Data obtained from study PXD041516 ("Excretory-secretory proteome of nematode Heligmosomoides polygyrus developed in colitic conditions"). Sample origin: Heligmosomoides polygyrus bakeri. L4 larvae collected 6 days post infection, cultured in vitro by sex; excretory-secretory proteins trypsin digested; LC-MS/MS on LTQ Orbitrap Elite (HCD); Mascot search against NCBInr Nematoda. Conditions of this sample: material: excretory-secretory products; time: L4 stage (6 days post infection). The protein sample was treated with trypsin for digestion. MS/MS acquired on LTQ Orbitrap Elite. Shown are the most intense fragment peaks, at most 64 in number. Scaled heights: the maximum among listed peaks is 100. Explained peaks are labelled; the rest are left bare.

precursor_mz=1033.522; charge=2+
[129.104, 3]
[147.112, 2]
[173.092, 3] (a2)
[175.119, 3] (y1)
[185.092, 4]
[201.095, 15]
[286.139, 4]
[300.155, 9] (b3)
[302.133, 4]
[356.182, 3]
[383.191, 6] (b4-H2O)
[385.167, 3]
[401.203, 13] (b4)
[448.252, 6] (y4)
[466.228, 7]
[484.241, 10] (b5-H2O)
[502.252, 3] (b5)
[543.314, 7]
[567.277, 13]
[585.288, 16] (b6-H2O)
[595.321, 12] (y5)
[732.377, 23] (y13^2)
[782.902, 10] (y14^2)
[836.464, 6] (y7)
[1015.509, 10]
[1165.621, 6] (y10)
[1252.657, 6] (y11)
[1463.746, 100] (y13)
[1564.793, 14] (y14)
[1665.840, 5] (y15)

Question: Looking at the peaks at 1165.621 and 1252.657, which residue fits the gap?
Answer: Taking the difference yields 87.036, in agreement with serine (S), residue mass 87.032.

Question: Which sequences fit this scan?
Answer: AEVTTTPNSSELQIFSSVR
Est. probability: 99%